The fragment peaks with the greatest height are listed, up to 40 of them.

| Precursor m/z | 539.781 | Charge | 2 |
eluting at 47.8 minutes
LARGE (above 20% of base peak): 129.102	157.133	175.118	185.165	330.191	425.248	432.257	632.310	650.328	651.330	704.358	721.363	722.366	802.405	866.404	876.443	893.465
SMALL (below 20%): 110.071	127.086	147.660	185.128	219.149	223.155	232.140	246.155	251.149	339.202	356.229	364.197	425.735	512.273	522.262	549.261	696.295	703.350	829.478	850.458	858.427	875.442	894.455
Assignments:
175.12 y1 +R
232.14 y2 +G
549.26 y5 +TTD
696.30 y6 +M[Oxidation]
866.40 y8 +GL
802.41 y8-CH4SO
185.17 a2
Match: IVGLM[Oxidation]TTDGR (prob. 0.90)
Monoisotopic mass: 1077.5488 Da | Matched intensity: 17% | Bonds covered: 5 of 9 | Order not fixed by the main ion series: I1-V2, G3-L4, T6-D8

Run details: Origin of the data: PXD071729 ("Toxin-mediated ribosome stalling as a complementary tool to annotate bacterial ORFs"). The sample analysed here came from Mycobacterium tuberculosis H37Rv. Cleaved with trypsin. The experiment used Orbitrap Eclipse as its mass spectrometer.